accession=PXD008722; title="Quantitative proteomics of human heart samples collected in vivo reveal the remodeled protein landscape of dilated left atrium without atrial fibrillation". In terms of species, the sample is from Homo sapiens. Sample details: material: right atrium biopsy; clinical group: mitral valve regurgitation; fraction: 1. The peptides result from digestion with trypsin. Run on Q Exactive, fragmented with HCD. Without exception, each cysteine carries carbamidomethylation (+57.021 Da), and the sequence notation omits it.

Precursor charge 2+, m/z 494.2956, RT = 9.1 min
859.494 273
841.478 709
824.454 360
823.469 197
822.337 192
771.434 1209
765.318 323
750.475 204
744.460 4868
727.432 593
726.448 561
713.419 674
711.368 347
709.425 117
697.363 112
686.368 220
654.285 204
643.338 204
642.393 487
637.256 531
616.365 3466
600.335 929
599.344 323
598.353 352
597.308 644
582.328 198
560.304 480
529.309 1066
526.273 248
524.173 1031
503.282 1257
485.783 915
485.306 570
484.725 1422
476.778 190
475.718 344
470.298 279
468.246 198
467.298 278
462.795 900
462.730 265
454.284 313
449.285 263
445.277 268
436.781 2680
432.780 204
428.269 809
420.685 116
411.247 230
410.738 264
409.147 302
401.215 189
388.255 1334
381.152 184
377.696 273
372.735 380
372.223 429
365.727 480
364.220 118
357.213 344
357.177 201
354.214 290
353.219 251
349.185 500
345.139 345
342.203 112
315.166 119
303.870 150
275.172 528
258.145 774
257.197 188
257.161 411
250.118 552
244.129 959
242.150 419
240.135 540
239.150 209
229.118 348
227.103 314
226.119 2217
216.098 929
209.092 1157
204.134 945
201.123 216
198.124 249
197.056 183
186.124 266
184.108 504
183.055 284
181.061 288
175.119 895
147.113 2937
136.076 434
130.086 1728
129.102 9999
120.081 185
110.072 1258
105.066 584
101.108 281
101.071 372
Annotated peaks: y1 (147.113), y2 (275.172), y3 (388.255), y4 (503.282), y5 (616.365), y6 (744.460), y6++ (372.735), y7++ (436.781), b2 (244.129), b3 (372.223), b4 (485.306), b5 (600.335), b6 (713.419), b6++ (357.213), b7 (841.478), y1-H2O (129.102), y1-NH3 (130.086), y2-H2O (257.161), y2-NH3 (258.145), y5-H2O (598.353), y5-NH3 (599.344), y6-H2O (726.448), y6-NH3 (727.432), y6-NH3++ (364.220), y7-NH3++ (428.269), b2-H2O (226.119), b2-NH3 (227.103), b3-H2O (354.214), b4-H2O (467.298), b5-H2O (582.328), b7-H2O (823.469), b7-NH3 (824.454), precursor-NH3++ (485.783), int(ID-CO) (201.123), int(ID) (229.118), int(LQ) (242.150), int(KK) (257.197), int(IDL) (342.203), int(DLQ) (357.177), int(KIDL) (470.298), Q immonium (101.071), K immonium (101.108)
Match: DKKIDLQK
ID confidence: very strong
Formula: C43H78N12O14 | Matched intensity: 64% | Bond coverage: 7 of 7 | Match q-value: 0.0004 | Species: Homo sapiens | Order taken from the database: none